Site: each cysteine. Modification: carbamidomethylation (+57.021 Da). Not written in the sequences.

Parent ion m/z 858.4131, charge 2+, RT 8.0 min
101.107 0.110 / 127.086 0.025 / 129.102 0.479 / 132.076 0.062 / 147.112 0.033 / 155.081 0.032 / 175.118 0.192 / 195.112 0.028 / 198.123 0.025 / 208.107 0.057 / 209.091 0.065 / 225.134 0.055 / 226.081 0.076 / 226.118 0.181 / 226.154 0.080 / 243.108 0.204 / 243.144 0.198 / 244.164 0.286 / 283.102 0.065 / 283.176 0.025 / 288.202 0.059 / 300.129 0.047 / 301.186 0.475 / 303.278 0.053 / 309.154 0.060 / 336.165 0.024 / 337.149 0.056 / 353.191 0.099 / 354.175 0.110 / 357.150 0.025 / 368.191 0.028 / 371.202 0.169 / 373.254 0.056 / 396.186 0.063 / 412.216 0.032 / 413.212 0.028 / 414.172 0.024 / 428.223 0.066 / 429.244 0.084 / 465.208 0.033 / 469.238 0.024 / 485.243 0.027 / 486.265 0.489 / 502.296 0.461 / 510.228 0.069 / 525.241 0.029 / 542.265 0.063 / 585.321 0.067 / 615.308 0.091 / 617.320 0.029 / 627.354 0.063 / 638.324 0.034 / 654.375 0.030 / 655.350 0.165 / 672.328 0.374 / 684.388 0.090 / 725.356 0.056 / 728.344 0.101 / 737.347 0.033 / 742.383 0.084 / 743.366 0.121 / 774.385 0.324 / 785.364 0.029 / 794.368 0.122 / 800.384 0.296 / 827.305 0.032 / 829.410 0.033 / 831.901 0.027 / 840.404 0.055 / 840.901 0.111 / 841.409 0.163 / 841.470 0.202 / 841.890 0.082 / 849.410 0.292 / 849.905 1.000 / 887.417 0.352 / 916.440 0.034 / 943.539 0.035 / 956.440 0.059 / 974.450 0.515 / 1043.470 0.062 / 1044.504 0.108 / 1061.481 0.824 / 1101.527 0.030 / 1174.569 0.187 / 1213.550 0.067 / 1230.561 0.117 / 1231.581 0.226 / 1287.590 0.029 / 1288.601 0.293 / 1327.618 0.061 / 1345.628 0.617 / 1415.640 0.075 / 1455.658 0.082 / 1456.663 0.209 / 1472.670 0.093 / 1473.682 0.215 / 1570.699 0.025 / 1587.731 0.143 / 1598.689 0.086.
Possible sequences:
1) KNQGGGLSSSGAGEGQGPK: 0.99
Formula: C68H114N24O28
Calculated mass: 1714.8234 Da
Matched intensity: 78%
Bond coverage: 18 of 18
Order not fixed by the main ion series: none
Assignments: y_1 147.11, y_2 244.16, y_3 301.19, y_4 429.24, y_5 486.27, y_6 615.31, y_7 672.33, y_8 743.37, y_9 800.38, y_10 887.42, y_11 974.45, y_12 1061.48, y_13 1174.57, y_14 1231.58, y_15 1288.60, y_16 1345.63, y_17 1473.68, y_17^2 737.35, y_18 1587.73, y_18^2 794.37, b_2 243.14, b_3 371.20, b_4 428.22, b_5 485.24, b_6 542.27, b_7 655.35, b_8 742.38, b_9 829.41, b_10 916.44, b_12 1044.50, b_13 1101.53, b_14 1230.56, b_15 1287.59, b_16 1415.64, b_17 1472.67, b_18^2 785.36, y_1-18 129.10, y_2-18 226.15, y_3-18 283.18, y_4-17 412.22, y_5-17 469.24, y_12-18 1043.47, y_16-18 1327.62, y_17-17 1456.66, y_17-18^2 728.34, y_18-17 1570.70, b_2-18 225.13, b_2-17 226.12, b_3-18 353.19, b_3-17 354.18, b_6-17 525.24, b_7-17 638.32, b_8-17 725.36, b_11-17 956.44, b_14-17 1213.55, a_1 101.11, a_7 627.35, precursor-18^2 849.41, precursor-17^2 849.91, int(GP-28) 127.09, int(GP) 155.08, int(NQ) 243.11, int(NQG) 300.13, int(NQGG) 357.15

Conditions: Sample source (organism): Homo sapiens. Acquired with HCD fragmentation.